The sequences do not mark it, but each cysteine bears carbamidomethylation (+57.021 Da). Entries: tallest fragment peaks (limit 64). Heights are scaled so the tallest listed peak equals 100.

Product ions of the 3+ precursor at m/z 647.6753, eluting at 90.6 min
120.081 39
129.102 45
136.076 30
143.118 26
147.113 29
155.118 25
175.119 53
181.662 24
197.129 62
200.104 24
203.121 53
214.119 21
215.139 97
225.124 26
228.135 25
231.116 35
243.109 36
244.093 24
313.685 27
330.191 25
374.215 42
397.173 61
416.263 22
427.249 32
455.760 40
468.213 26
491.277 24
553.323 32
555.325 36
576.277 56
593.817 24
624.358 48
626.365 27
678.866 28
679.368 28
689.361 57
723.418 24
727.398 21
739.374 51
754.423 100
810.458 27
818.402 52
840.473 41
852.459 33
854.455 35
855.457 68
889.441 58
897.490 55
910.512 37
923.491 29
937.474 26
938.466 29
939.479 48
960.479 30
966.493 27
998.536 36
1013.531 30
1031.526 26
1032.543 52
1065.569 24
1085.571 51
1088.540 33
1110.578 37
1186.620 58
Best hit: RGEIVAQVGAAAELSDAQR - secure
Elemental formula: C80H137N27O29 | Theoretical neutral mass: 1940.0076 Da | Precursor mass error: -1.8 ppm | Share of listed intensity explained: 36% | Backbone bonds with an ion: 12 of 18 | Protein match: ATP synthase subunit b-delta (atpFH, P9WPV3) | Protein positions: 373-391
Peak identities:
y_1	175.119
int. GAA	200.104
int. AAA	214.119
int. VGA	228.135
b_6++	313.685
y_3	374.215
b_8++	427.249
b_9++	455.760
b_10++	491.277
b_5	555.325
y_5	576.277
b_6	626.365
y_6	689.361
b_7	754.423
y_7	818.402
y_17-H2O++	855.457
y_8	889.441
b_9	910.512
y_9	960.479
y_10	1031.526
y_11	1088.540

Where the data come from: Sample species: Mycobacterium tuberculosis H37Rv. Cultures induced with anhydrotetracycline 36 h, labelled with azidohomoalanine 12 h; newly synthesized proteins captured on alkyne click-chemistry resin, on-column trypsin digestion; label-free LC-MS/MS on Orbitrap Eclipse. Digestion protease: trypsin. Run on Orbitrap Eclipse.